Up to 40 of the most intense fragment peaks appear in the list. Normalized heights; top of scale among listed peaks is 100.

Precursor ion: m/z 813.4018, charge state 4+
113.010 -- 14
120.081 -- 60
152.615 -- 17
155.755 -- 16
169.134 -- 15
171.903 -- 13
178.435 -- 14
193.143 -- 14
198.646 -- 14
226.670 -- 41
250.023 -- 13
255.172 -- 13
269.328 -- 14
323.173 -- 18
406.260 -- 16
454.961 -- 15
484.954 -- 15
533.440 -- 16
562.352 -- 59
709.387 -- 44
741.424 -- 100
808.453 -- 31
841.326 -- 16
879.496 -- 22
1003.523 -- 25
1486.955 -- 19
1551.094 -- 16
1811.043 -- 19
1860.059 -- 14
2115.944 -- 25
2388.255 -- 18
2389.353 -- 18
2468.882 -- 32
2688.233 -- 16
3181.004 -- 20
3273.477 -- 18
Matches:
1) [+304.2071]-TVGM[+15.9949]VAGDEETYEVFADLFDPVIQER (prob. 0.90)
PTMs: a TMTpro tag on the N-terminus and oxidation on M4
Molecular formula: C138[13C]7H221N31[15N]2O49S
Mass error: +2.1 ppm
Explained intensity: 44%
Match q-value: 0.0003
Species: Homo sapiens
Precursor neutral mass: 3249.578 Da
Residues the ladder does not order: V2-G3, G7-L18, F19-D20, P21-R26
Peaks accounted for: 120.081 -> imm(F) | 406.260 -> b1 | 562.352 -> b3 | 709.387 -> b4 | 741.424 -> y6 | 808.453 -> b5 | 879.496 -> b6 | 1003.523 -> y8 | 2688.233 -> b22-H2O

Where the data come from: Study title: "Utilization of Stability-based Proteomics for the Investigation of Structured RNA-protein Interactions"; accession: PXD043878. The sample derives from Homo sapiens. Recorded for this sample: strain: LNCaP; material: nuclear lysate. Proteolysis: trypsin. MS2 spectra: HCD, acquired on Orbitrap Exploris 480.